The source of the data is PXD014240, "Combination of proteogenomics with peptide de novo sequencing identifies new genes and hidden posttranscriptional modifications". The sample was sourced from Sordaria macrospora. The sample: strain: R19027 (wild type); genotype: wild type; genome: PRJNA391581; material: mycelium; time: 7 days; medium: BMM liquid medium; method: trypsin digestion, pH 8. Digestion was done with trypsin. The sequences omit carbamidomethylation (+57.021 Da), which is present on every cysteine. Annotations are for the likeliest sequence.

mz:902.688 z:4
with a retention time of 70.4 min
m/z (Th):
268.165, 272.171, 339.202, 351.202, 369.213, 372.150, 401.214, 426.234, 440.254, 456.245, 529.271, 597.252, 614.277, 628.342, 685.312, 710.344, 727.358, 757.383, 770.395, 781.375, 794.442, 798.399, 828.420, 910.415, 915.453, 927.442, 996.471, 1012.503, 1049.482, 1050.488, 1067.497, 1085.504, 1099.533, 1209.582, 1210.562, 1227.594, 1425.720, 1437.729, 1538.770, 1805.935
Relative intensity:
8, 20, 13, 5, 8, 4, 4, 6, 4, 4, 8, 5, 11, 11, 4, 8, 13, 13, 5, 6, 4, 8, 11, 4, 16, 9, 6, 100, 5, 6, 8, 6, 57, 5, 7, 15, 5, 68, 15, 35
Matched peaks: y9 (1012.503) | y13 (1437.729) | y10 (1099.533) | y17 (1805.935) | y2 (272.171) | y8 (915.453) | y11 (1227.594) | y14 (1538.770) | b6 (727.358) | int PLQ (339.202) | y6 (757.383) | b5 (614.277) | y7 (828.420) | y5 (628.342) | b8 (927.442) | y4 (529.271) | b7 (798.399) | int PAV (268.165) | int PAVT (369.213) | b10-H2O (1067.497) | y11-NH3 (1210.562) | b7-NH3 (781.375) | int PLQS (426.234) | b10 (1085.504) | b5-NH3 (597.252) | y11-H2O (1209.582) | y3 (401.214) | int NEQ (372.150) | b8-NH3 (910.415)
First choice: IENEQLAESALDEDGTSPAVTPLQSPSAEVQEPR
Reliability: 99%
Other possibilities: n/a
Modified residues: none
Bond coverage: 18 of 33
Organism: Sordaria macrospora
Precursor neutral mass: 3606.723 Da